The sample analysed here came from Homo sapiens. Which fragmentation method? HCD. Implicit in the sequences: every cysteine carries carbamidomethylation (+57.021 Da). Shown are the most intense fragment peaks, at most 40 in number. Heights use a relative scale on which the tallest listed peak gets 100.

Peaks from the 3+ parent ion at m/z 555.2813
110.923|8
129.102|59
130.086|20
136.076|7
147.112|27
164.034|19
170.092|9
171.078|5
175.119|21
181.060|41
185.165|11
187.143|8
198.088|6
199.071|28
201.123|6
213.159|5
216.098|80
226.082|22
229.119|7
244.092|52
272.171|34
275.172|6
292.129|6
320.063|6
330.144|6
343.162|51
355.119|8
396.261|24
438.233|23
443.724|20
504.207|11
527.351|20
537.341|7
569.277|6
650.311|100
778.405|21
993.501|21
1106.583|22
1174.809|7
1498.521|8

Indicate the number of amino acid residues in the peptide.
Its length is 14 residues.

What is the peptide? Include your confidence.
SQNEVLNTKPDYQK (99%)

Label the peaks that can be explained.
650.311 → y5
216.098 → b2
129.102 → y1-H2O
244.092 → internal NE
343.162 → internal NEV
199.071 → b2-NH3
147.112 → y1
438.233 → y3
1106.583 → y9
226.082 → internal NE-H2O
993.501 → y8
778.405 → y6
130.086 → y1-NH3
504.207 → internal PDYQ
185.165 → internal VL-CO
136.076 → Imm-Y
229.119 → internal EV
201.123 → internal EV-CO
198.088 → b2-H2O
292.129 → internal YQ
330.144 → b3
275.172 → y2
213.159 → internal VL

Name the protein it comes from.
Kinetochore-associated protein DSN1 homolog (DSN1, Q9H410), residues 263 to 276.

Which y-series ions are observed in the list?
y1, y2, y3, y5, y6, y8 and y9.

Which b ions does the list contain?
b2 and b3.

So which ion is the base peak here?
m/z 650.311 is assigned as y5, that is, the last 5 residues (PDYQK), charge 1+.